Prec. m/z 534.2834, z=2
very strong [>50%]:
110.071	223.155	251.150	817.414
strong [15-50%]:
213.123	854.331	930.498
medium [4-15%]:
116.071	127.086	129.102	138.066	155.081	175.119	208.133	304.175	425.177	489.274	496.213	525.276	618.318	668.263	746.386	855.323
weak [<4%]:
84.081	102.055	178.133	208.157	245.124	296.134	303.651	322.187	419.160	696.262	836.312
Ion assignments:
y7 817.414
immonium H 110.071
a2 223.155
b2 251.150
y8 930.498
b3-H2O 304.175
prec-H2O++ 525.276
y1 175.119
y4 489.274
y5 618.318
b3 322.187
y2-NH3 245.124
immonium E 102.055
Peptide: HLAQEQVSR, probability 0.99
Mods: none | Calculated mass: 1066.5520 Da | Matched intensity: 67% | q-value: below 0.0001 | Residues whose order the peaks leave open: Q6-S8
Apparently also in the isolation window: SAHEAGDEGPP/2 at m/z 533.73, with y1 116.071, y2 213.123, b3 296.134, b4 425.177, b5 496.213, b7 668.263, b9 854.331

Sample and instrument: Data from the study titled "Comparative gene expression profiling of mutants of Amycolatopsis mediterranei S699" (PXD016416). Origin (species): Amycolatopsis mediterranei S699. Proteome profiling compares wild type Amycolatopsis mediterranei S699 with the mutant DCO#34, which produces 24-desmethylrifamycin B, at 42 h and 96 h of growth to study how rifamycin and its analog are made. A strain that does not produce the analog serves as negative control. Recorded for this sample: material: cells. The digest was prepared with trypsin. Data acquired on Q Exactive.